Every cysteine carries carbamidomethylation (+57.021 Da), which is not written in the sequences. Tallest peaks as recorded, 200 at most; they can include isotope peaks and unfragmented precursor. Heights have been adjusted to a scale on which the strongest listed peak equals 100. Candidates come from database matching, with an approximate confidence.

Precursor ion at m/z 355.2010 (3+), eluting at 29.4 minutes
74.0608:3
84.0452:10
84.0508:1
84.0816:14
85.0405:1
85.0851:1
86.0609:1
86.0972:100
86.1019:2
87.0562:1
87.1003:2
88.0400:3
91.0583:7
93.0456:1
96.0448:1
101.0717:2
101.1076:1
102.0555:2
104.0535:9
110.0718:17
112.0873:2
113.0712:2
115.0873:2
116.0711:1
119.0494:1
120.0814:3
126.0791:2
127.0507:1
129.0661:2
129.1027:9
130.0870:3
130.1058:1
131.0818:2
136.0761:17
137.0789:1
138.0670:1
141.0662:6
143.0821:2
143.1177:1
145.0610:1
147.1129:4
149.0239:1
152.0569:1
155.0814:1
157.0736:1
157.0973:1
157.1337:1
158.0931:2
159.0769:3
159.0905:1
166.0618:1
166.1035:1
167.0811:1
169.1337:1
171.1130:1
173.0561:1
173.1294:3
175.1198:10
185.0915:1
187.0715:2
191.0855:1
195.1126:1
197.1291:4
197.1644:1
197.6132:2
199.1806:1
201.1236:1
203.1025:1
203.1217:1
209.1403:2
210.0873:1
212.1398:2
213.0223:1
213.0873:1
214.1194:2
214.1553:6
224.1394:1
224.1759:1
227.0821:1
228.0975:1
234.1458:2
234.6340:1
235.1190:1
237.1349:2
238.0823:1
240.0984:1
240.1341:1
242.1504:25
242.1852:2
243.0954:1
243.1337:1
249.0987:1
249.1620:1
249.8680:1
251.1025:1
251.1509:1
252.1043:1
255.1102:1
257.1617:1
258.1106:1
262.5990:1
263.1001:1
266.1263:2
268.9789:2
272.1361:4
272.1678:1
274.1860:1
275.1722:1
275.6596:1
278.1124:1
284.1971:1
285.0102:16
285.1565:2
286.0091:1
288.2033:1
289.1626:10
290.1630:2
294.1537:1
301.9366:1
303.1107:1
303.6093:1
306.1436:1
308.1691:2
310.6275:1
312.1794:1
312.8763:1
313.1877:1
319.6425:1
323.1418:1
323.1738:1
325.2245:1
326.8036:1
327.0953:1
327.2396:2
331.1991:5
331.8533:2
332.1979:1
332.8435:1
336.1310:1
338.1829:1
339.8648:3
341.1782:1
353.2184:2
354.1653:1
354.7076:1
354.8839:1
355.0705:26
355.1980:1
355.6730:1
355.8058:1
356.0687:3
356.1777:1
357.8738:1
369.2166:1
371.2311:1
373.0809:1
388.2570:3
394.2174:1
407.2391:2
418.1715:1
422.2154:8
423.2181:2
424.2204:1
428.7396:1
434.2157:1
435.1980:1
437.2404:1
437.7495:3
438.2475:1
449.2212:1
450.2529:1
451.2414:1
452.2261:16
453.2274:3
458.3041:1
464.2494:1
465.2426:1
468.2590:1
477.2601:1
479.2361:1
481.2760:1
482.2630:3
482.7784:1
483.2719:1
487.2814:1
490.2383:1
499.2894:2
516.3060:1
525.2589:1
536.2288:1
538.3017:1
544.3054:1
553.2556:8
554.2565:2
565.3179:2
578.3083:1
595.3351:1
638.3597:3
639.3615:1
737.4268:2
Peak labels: 84.0452 is Imm-E-H2O | 84.0816 is Imm-K-NH3 | 85.0851 is Imm-K-NH3 iso1 | 86.0972 is Imm-L/I | 87.0562 is Imm-N | 87.1003 is Imm-L/I iso1 | 101.0717 is Imm-Q | 101.1076 is a_1 | 102.0555 is Imm-E | 112.0873 is Imm-R-NH3 | 136.0761 is Imm-Y | 137.0789 is Imm-Y iso1 | 158.0931 is y_1-NH3 | 175.1198 is y_1 | 214.1553 is int QL-CO | 224.1759 is b_2-H2O | 240.0984 is int EQ-H2O | 242.1504 is int QL | 242.1852 is b_2 | 243.1337 is int LE | 258.1106 is int EQ | 272.1361 is y_2-NH3 | 278.1124 is int YN | 289.1626 is y_2 | 290.1630 is y_2 iso1 | 353.2184 is b_3-H2O | 371.2311 is b_3 | 434.2157 is y_3-H2O | 435.1980 is y_3-NH3 | 452.2261 is y_3 | 453.2274 is y_3 iso1 | 468.2590 is y_7²⁺ | 481.2760 is b_4-H2O | 482.2630 is b_4-NH3 | 499.2894 is b_4 | 565.3179 is y_4
Top candidate: KLEQLYNR
Posterior probability: 0.99
Modifications: none
Error: -1.0 ppm
Share of listed intensity explained: 46%
Bonds covered: 7 of 7
Protein match: DCN1-like protein 1 (DCUN1D1, Q96GG9)
Taxon: Homo sapiens

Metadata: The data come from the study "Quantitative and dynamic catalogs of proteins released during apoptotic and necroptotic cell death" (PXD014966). Sample: Homo sapiens. Recorded for this sample: time: 7 h; method: label-free. The protease used was trypsin. Frag. method: HCD.